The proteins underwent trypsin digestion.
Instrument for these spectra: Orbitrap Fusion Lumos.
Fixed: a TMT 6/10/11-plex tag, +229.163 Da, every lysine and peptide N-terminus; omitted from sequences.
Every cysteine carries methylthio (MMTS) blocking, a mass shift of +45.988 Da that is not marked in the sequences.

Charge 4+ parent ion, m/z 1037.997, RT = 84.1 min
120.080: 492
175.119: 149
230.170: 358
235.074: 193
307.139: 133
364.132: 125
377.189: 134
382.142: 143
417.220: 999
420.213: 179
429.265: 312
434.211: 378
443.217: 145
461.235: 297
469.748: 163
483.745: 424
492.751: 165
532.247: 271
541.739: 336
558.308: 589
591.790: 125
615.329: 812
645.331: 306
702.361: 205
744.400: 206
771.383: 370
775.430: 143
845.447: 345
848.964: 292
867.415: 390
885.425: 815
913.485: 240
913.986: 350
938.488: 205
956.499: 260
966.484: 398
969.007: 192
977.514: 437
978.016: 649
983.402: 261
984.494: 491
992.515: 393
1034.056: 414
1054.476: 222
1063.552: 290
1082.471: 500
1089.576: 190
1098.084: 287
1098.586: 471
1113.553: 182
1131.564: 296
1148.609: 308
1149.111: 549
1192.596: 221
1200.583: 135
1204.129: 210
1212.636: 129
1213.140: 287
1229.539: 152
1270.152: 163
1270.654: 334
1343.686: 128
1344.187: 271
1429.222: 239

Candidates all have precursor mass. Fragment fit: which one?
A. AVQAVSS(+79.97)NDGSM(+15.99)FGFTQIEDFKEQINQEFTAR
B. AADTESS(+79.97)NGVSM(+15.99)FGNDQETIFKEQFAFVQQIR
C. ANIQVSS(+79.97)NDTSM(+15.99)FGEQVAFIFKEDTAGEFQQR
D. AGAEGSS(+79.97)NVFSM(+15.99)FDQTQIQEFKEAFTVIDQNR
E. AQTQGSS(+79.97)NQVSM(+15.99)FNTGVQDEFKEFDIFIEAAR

It is D, AGAEGSS(+79.97)NVFSM(+15.99)FDQTQIQEFKEAFTVIDQNR. b and y ions matched in the spectrum: 2 for A, 1 for B, 1 for C, 26 for D and 3 for E.

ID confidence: highly likely, 90%
Not ruled out: AGAEGS(+79.97)SNVFSM(+15.99)FDQTQIQEFKEAFTVIDQNR (less likely, 10%)
Fragment matches (first sequence): imm F at 120.080, y1 at 175.119, cleaved tag at 230.170, internal SM(+15.99) at 235.074, internal FSM(+15.99)-H2O at 364.132, internal FSM(+15.99) at 382.142, y3 at 417.220, b3 at 429.265, y4 at 532.247, b4 at 558.308, b5 at 615.329, y5 at 645.331, b6 at 702.361, y6 at 744.400, b7-H3PO4 at 771.383, y11++ at 775.430, y7 at 845.447, y12++ at 848.964, b8-H3PO4 at 885.425, y13++ at 913.485, y13++ M+1 at 913.986, y14-NH3++ at 969.007, y14++ at 977.514, y14++ M+1 at 978.016, b8 at 983.402, b9-H3PO4 at 984.494, y8 at 992.515, y15++ at 1034.056, a9 at 1054.476, y9 at 1063.552, b9 at 1082.471, y16-NH3++ at 1089.576, y16++ at 1098.084, y16++ M+1 at 1098.586, b10-H3PO4 at 1131.564, y17++ at 1148.609, y17++ M+1 at 1149.111, y10 at 1192.596, y18-NH3++ at 1204.129, y18++ at 1212.636, y18++ M+1 at 1213.140, b10 at 1229.539, y19++ at 1270.152, y19++ M+1 at 1270.654, y20++ at 1343.686, y20++ M+1 at 1344.187